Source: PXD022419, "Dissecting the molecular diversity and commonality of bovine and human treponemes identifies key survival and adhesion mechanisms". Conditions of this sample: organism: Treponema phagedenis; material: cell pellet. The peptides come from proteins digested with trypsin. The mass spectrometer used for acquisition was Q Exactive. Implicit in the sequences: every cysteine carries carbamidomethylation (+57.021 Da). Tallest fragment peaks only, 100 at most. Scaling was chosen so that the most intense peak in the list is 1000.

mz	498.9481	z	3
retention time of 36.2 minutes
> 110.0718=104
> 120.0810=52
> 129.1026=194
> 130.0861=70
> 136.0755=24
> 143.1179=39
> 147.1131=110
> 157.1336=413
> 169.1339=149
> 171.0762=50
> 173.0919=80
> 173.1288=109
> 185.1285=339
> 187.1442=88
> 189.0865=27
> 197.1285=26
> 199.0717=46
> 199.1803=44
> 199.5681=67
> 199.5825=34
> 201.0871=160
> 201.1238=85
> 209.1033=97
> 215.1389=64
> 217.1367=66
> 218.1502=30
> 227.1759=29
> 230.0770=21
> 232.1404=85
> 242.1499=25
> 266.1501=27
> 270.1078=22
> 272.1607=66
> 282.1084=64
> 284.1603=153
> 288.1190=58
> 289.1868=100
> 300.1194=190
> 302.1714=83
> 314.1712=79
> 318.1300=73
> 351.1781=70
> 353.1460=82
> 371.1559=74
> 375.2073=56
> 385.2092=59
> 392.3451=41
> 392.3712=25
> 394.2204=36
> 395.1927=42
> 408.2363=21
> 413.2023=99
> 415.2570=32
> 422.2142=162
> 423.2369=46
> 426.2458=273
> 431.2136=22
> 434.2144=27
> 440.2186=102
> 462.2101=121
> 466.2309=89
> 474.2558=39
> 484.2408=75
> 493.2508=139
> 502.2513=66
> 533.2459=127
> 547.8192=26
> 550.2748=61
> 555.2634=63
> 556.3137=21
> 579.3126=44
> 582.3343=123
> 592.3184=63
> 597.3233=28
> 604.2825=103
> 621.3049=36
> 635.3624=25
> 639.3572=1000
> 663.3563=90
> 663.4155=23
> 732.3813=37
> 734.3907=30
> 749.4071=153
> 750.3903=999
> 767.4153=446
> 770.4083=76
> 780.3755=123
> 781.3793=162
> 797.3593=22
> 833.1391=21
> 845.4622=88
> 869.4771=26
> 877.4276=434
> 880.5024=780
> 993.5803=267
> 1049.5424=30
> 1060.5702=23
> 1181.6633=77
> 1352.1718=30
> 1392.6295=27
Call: IAESTLLQGGVHAAK
Confidence: high, 99%
Calculated monoisotopic mass: 1493.8202 Da
Mass error: +1.5 ppm
Explained intensity: 65%
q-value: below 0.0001
Protein match: Paraslipin (FUT82_15250, A0A0B7GXI6)
Residues: 253-267
Order not fixed by the main ion series: I1-A2, G10-V11
Explained peaks: 147.1131 is y1; 218.1502 is y2; 289.1868 is y3; 426.2458 is y4; 582.3343 is y6; 639.3572 is y7; 767.4153 is y8; 880.5024 is y9; 993.5803 is y10; 547.8192 is y11++; 1181.6633 is y12; 185.1285 is b2; 314.1712 is b3; 502.2513 is b5; 129.1026 is y1-H2O; 130.0861 is y1-NH3; 201.1238 is y2-NH3; 272.1607 is y3-NH3; 408.2363 is y4-H2O; 750.3903 is y8-NH3; 484.2408 is b5-H2O; 597.3233 is b6-H2O; 157.1336 is a2; 474.2558 is a5; 171.0762 is int ST-H2O; 173.0919 is int AE-CO; 187.1442 is int TL-CO; 189.0865 is int ST; 197.1285 is int TL-H2O; 199.1803 is int LL-CO; 201.0871 is int AE; 209.1033 is int HA; 215.1389 is int TL; 227.1759 is int LL; 242.1499 is int LQ; 270.1078 is int AES-H2O; 284.1603 is int STL-H2O; 288.1190 is int AES; 300.1194 is int EST-H2O; 302.1714 is int STL; 318.1300 is int EST; 351.1781 is int GGVH; 415.2570 is int STLL; 431.2136 is int ESTL; 110.0718 is imm(H)